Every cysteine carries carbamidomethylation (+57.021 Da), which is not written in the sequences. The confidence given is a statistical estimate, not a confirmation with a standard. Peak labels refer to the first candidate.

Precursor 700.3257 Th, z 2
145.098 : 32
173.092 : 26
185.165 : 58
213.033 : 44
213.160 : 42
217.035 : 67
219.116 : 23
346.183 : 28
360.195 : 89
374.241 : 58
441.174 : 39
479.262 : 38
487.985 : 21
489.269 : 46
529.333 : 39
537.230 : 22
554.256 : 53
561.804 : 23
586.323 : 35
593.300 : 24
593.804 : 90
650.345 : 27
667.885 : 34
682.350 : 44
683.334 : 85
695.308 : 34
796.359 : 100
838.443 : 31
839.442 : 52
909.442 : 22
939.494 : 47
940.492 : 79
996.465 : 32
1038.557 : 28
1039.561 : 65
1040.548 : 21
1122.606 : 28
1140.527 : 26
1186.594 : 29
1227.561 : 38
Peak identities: 145.098 a(2) | 173.092 b(2) | 346.183 y(3) | 695.308 y(6) | 796.359 y(7) | 909.442 y(8) | 996.465 y(9) | 1140.527 y(11) | 1227.561 y(12)
Assignment: TASGSSITSFDGNR
Est. probability: 99%
PTMs: none
Elemental formula: C56H90N18O24
Mass error: -0.5 ppm
Intensity explained: 20%
From protein: Protein NDRG1a isoform X1 (ndrg1a, A0AC58HZ95)
Residues: 327-340
Residues the ladder does not order: T1-A2, G4-S5, S9-D11, G12-R14

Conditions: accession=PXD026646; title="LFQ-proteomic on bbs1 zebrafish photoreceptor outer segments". Sampled organism(s): Danio rerio. Outer segments isolated from dissected retinae, sucrose gradient enrichment, iST kit digestion (trypsin), iRT spike-in; nanoLC C18 (M-Class) on Q Exactive HF-X, DDA top20 HCD, label-free quantification. Recorded for this sample: material: photoreceptor outer segments (retina); genotype: wild type sibling; time: adult, 5 months; extract: sucrose gradient enriched outer segments. Cleaved with trypsin. Peptide fragmentation: HCD.